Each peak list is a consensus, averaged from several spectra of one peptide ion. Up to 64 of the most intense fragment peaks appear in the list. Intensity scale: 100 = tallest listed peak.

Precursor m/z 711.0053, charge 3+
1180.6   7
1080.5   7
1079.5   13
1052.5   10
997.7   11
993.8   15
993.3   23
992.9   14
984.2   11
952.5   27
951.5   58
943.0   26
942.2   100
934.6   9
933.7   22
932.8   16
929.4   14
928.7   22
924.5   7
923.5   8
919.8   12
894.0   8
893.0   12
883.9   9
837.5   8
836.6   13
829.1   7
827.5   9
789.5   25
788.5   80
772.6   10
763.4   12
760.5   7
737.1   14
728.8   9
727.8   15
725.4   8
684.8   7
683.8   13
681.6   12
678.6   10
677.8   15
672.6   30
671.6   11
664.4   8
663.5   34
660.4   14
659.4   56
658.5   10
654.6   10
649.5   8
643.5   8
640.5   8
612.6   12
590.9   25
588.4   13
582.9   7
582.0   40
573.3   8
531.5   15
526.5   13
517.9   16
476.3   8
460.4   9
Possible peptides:
* M[+15.9949]TPEHLPTEQYEAQLAEK (firm, 99%)
Elemental formula: C92H143N23O33S | Calculated monoisotopic mass: 2129.9939 Da | Intensity explained: 64% | Cleavages seen: 13 of 17 | Source protein: tRNA/tmRNA (uracil-C(5))-methyltransferase (trmA, P23003) | Protein positions: 1-18 | Protein's organism: Escherichia coli | Stretches of unproven order: M1-T2, P3-E4, P7-T8, E17-K18
Annotated peaks: 460.4 is y4; 588.4 is y5; 659.4 is y6; 788.5 is y7; 951.5 is y8; 476.3 is y8++; 1079.5 is y9; 760.5 is y13++; 829.1 is y14++; 942.2 is y16++; 725.4 is b6; 923.5 is b8; 1052.5 is b9; 1180.6 is b10; 590.9 is b10++; 672.6 is b11++; 737.1 is b12++; 772.6 is b13++; 836.6 is b14++; 893.0 is b15++; 928.7 is b16++; 517.9 is b9-H2O++; 582.0 is b10-H2O++; 663.5 is b11-H2O++; 827.5 is b14-H2O++; 992.9 is b17++ or y17++; 660.4 is y6 iso1; 789.5 is y7 iso1; 952.5 is y8 iso1; 1080.5 is y9 iso1

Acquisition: The sample material stems from Escherichia coli. For these spectra the fragmentation method was CID. Low-resolution MS/MS; allow 0.5 m/z on fragment masses.